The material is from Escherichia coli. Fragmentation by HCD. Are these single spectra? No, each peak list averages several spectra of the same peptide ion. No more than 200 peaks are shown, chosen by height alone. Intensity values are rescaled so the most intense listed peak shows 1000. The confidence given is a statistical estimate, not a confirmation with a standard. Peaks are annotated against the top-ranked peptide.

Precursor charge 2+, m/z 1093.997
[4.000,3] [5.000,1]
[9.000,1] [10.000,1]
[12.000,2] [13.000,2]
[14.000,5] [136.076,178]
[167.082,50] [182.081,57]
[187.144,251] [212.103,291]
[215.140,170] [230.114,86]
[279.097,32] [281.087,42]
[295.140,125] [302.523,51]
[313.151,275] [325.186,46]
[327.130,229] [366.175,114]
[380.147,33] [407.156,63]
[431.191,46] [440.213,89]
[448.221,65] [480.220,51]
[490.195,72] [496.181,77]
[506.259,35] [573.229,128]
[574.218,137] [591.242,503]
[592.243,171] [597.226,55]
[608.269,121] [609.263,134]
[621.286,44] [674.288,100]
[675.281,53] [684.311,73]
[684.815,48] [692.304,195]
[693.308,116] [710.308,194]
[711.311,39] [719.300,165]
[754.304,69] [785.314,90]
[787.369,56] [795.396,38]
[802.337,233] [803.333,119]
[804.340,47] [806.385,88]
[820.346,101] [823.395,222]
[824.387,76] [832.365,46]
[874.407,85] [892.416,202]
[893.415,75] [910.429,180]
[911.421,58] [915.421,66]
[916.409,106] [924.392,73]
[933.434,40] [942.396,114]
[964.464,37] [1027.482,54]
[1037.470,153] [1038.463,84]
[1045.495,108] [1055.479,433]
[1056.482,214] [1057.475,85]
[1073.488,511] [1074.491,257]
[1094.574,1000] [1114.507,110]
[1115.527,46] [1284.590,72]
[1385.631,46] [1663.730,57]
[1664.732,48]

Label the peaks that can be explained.
182.081 (y1 +Y), 1114.507 (y9), 1037.470 (y17^2+), 366.175 (b3 +LN[Deamidated]H), 480.220 (b4 +N), 609.263 (b5 +E), 710.308 (b6 +T), 823.395 (b7 +L), 910.429 (b8 +S), 1073.488 (b9 +Y), 1284.590 (b11 +PN), 1385.631 (b12 +T), 1663.730 (b14 +YD), 832.365 (b14^2+), 506.259 (y4-18), 621.286 (y5-18), 591.242 (b5-18), 692.304 (b6-18), 892.416 (b8-18), 1055.479 (b9-18), 684.311 (b12-18^2+), 795.396 (a7), 1045.495 (a9), 187.144 (int(TL-28)), 212.103 (int(PN)), 215.140 (int(TL)), 230.114 (int(QT)), 279.097 (int(YD)), 295.140 (int(PNT-18)), 313.151 (int(PNT)), 380.147 (int(TYD)), 407.156 (int(YDQ)), 496.181 (int(N[Deamidated]HNE)), 719.300 (int(PNTYDQ)), 136.076 (Imm-Y), 592.243 (b5-18 isotope), 684.815 (b12-18^2+ isotope), 693.308 (b6-18 isotope), 711.311 (b6 isotope), 824.387 (b7 isotope), 893.415 (b8-18 isotope), 911.421 (b8 isotope), 1056.482 (b9-18 isotope), 1057.475 (b9-18 2nd isotope), 1074.491 (b9 isotope), 1115.527 (y9 isotope), 1664.732 (b14 isotope)

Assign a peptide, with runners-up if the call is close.
LN[Deamidated]HNETLSYPNTYDQTLY
Confidence in the match: very likely
Could also be: LNHN[Deamidated]ETLSYPNTYDQTLY - long shot

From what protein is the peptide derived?
Fructose-bisphosphate aldolase class 1 (fbaB, P0A991), residues 133 to 150.

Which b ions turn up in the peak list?
b3, b4, b5, b6, b7, b8, b9, b11, b12 and b14.

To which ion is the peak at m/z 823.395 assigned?
Peak m/z 823.395 -> b7: the first 7 residues (LNHNETL), charge 1+.